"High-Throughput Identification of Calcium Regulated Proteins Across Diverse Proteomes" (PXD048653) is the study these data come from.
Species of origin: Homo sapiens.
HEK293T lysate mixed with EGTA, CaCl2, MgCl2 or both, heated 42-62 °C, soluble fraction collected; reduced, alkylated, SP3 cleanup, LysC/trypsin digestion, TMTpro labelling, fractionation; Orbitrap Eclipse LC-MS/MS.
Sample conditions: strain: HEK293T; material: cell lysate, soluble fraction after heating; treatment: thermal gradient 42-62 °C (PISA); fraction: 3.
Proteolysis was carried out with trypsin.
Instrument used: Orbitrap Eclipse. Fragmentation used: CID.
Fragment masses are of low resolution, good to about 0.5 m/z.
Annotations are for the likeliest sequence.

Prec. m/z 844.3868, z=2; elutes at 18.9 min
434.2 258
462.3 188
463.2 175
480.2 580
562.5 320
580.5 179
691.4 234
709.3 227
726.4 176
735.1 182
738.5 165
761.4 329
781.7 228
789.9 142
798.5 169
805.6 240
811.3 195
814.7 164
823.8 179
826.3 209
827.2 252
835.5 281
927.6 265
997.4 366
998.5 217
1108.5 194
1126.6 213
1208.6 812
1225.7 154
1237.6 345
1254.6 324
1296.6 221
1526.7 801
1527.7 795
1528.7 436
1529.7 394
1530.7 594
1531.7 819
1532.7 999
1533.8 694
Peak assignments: 480.2 y3 | 997.4 y7 | 1126.6 y8 | 1225.7 y9 | 1296.6 y10 | 562.5 b3 | 691.4 b4 | 1208.6 b8 | 462.3 y3-H2O | 1108.5 y8-H2O | 835.5 prec-H2O^2 | 998.5 y7+i
Shortlist:
1) (tmtpro)-SAVENC(cam)QDSW(diox)R (85%)
Mods: a TMTpro tag on the N-terminus, carbamidomethylation on C6 and dioxidation on W10 | Calculated monoisotopic mass: 1686.7592 Da | Intensity explained: 28% | Bond coverage: 5 of 10 | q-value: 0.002 | Taxon: Homo sapiens | Observed mass: 1686.759 Da